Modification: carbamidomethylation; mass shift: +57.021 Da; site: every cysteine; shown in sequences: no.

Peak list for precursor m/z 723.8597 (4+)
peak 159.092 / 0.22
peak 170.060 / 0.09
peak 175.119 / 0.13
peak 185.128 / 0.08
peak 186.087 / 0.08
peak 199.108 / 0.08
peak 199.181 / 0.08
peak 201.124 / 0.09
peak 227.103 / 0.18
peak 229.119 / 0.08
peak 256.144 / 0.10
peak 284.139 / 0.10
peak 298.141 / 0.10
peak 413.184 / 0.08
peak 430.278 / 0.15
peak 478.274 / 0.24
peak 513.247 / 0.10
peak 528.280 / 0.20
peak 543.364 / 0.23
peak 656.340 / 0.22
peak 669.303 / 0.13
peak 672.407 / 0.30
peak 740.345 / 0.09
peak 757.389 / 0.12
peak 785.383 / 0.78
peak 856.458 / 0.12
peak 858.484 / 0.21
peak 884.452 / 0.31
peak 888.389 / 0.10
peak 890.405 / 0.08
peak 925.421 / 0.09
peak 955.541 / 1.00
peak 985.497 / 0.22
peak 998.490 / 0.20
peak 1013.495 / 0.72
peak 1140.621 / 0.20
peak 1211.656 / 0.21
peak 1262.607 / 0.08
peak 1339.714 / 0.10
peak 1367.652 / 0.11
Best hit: RELEQEVEPEAGWQAGQPWELALAR
Confidence: high
Modifications: none | Precursor mass error: -3.6 ppm | Species: Zalophus californianus | Precursor neutral mass: 2891.410 Da
Fragment ions:
peak 159.092 / 0.22 <immonium W>
peak 170.060 / 0.09 <unknown>
peak 175.119 / 0.13 <y1>
peak 185.128 / 0.08 <LA internal>
peak 186.087 / 0.08 <GQ internal>
peak 199.108 / 0.08 <EP-CO internal>
peak 199.181 / 0.08 <unknown>
peak 201.124 / 0.09 <EV-CO internal>
peak 227.103 / 0.18 <EP internal>
peak 229.119 / 0.08 <EV internal>
peak 256.144 / 0.10 <PW-CO internal>
peak 284.139 / 0.10 <PW internal>
peak 298.141 / 0.10 <PEA internal>
peak 413.184 / 0.08 <PWE internal>
peak 430.278 / 0.15 <y4>
peak 478.274 / 0.24 <y8²⁺>
peak 513.247 / 0.10 <unknown>
peak 528.280 / 0.20 <b4>
peak 543.364 / 0.23 <y5>
peak 656.340 / 0.22 <b5>
peak 669.303 / 0.13 <PEAGWQ internal>
peak 672.407 / 0.30 <y6>
peak 740.345 / 0.09 <unknown>
peak 757.389 / 0.12 <a6>
peak 785.383 / 0.78 <b6>
peak 856.458 / 0.12 <a7>
peak 858.484 / 0.21 <y7>
peak 884.452 / 0.31 <b7>
peak 888.389 / 0.10 <unknown>
peak 890.405 / 0.08 <unknown>
peak 925.421 / 0.09 <unknown>
peak 955.541 / 1.00 <y8>
peak 985.497 / 0.22 <a8>
peak 998.490 / 0.20 <unknown>
peak 1013.495 / 0.72 <b8>
peak 1140.621 / 0.20 <y10>
peak 1211.656 / 0.21 <y11>
peak 1262.607 / 0.08 <unknown>
peak 1339.714 / 0.10 <y12>
peak 1367.652 / 0.11 <b12>

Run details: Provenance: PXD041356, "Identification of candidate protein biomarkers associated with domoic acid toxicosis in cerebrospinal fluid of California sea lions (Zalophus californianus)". This sample is of Zalophus californianus origin. Sample details: material: cerebrospinal fluid; setting: stranded animals in rehabilitation, collected post-mortem. The peptides result from digestion with trypsin. The spectra were recorded on Orbitrap Fusion Lumos.